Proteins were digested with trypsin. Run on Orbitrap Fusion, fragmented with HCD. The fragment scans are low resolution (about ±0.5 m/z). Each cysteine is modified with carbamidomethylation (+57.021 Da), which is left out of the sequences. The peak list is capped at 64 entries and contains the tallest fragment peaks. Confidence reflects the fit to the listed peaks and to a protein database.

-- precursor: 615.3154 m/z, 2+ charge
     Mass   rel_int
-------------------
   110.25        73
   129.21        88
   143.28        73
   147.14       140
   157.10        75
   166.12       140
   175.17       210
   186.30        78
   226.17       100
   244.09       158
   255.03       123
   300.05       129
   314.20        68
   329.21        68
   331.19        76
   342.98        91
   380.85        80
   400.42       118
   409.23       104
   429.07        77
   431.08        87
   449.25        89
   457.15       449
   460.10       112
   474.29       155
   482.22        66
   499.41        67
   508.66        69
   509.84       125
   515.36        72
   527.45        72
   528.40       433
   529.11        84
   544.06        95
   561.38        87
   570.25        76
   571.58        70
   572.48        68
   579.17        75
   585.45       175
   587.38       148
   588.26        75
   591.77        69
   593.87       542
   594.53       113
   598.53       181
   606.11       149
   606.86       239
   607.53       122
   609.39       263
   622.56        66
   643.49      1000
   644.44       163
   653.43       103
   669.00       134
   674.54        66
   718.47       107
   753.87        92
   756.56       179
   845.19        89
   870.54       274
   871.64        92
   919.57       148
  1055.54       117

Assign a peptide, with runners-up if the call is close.
[+43.0058]-MGQNIWGRPK [probable]

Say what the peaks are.
400.42 = y3, 643.49 = y5, 756.56 = y6, 870.54 = y7, 528.40 = y9²⁺, 175.17 = b1, 474.29 = b4, 587.38 = b5, 129.21 = y1-H2O, 226.17 = y2-H2O, 457.15 = b4-NH3, 570.25 = b5-NH3, 147.14 = a1 or y1, 1055.54 = y9 or a9, 588.26 = b5 M+1, 644.44 = y5 M+1, 871.64 = y7 M+1

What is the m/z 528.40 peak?
Peak m/z 528.40 -> y9²⁺: the last 9 residues (GQNIWGRPK), charge 2+.